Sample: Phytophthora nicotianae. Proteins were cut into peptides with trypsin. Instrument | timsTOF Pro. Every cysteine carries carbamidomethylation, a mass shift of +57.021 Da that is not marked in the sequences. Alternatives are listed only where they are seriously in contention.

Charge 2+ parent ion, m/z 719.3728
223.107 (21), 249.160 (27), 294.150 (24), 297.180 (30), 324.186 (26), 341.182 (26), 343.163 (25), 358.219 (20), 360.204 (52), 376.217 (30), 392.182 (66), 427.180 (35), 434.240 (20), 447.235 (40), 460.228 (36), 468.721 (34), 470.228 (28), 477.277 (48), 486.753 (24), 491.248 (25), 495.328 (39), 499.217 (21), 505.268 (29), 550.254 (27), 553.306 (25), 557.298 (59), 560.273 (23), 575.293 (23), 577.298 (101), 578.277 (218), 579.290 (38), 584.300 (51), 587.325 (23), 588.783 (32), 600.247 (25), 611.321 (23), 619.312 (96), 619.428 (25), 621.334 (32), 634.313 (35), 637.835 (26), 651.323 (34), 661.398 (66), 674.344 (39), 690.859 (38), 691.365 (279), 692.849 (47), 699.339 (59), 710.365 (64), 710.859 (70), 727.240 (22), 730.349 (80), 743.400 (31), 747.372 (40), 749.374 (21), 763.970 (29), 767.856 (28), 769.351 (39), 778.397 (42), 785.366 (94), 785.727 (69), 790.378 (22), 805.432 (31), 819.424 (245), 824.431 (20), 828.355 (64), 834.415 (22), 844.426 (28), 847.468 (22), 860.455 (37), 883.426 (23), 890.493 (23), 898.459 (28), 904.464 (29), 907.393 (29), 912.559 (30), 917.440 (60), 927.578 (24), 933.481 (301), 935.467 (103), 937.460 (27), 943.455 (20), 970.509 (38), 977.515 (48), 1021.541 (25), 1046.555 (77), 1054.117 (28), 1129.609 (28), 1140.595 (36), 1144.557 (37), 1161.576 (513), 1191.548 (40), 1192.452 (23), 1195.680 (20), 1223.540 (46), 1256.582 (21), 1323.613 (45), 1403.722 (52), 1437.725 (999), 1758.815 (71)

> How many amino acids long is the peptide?
Length: 12 residues.

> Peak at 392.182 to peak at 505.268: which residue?
The distance between the peaks is 113.086, which fits the residue mass of leucine or isoleucine (L/I), 113.084.

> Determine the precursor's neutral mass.
(m/z − 1.00728) × 2 = 1436.731 Da.

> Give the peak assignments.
{"249.160": "a2", "343.163": "int DIN", "376.217": "y3", "392.182": "b3", "491.248": "y4", "505.268": "b4", "560.273": "y5-H2O", "578.277": "y5", "619.312": "b5", "637.835": "y11^2", "674.344": "y6-NH3", "691.365": "y6", "710.365": "parent-H2O^2", "710.859": "parent-NH3^2", "730.349": "b6-NH3", "747.372": "b6", "819.424": "y7", "860.455": "b7", "1046.555": "y9", "1144.557": "y10-NH3", "1161.576": "y10", "1437.725": "parent"}

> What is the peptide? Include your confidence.
YLDINQISDQTK
Match probability: 99%

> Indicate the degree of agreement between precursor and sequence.
A theoretical m/z of 719.3646 puts the error at +11.3 ppm.